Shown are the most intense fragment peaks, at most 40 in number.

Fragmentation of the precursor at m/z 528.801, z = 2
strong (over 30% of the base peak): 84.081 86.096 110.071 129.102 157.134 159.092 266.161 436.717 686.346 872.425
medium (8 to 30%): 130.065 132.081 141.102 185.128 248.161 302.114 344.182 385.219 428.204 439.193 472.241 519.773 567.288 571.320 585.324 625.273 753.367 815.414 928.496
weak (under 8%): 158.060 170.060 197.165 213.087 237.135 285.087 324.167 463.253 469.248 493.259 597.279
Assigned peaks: 344.182 (y3 +PDL); 815.414 (y7); 928.496 (y8 +L); 463.253 (b8²⁺); 84.081 (imm. K-NH3); 86.096 (imm. L/I)
Putative peptide: KLLDKDPDL
Chance of being right: 90%
Competing matches: none close
Calculated mass: 1055.5863 Da
Intensity explained: 19%
Backbone bonds with an ion: 4 of 8
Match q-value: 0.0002
Protein: ADP-ribosylation factor-like protein 10 (ARL10, Q8N8L6)
Organism: Homo sapiens
Probable second peptide in the scan: ALWDSVHKT/2 at m/z 528.78, with 185.128 (b2); 248.161 (y2); 385.219 (y3); 571.320 (y5); 686.346 (y6); 872.425 (y7)

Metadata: The sample derives from Homo sapiens. Note that the peptides were measured with no protease digestion. The peptide ions were fragmented by HCD; the mass spectrometer was Orbitrap Fusion.